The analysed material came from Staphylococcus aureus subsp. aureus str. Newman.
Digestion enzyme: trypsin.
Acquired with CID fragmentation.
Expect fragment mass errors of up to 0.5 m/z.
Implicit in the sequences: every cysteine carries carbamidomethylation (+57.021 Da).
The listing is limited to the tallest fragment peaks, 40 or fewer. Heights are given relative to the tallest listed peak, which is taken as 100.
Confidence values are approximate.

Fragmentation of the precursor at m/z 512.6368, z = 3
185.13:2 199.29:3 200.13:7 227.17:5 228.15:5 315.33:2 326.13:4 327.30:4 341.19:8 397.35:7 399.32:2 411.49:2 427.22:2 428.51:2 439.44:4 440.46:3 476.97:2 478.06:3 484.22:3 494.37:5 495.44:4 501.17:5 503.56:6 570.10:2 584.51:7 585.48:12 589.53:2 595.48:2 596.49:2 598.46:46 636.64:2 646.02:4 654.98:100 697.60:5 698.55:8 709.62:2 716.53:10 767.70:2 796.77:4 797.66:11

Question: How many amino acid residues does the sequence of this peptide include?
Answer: Its length is 13 residues.

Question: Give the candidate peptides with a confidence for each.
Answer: NLSLVGMHR(+10)IHLK(+8) (confidence 0.85)

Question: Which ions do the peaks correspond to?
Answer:
mz,ion
476.97,y7²⁺
654.98,y11²⁺
315.33,b3 +NLS
584.51,b6 +LVG
200.13,a2

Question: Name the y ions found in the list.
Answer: y7 and y11.

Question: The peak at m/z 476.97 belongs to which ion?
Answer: The peak at m/z 476.97 comes from y7²⁺, that is, the last 7 residues (MHRIHLK), charge 2+.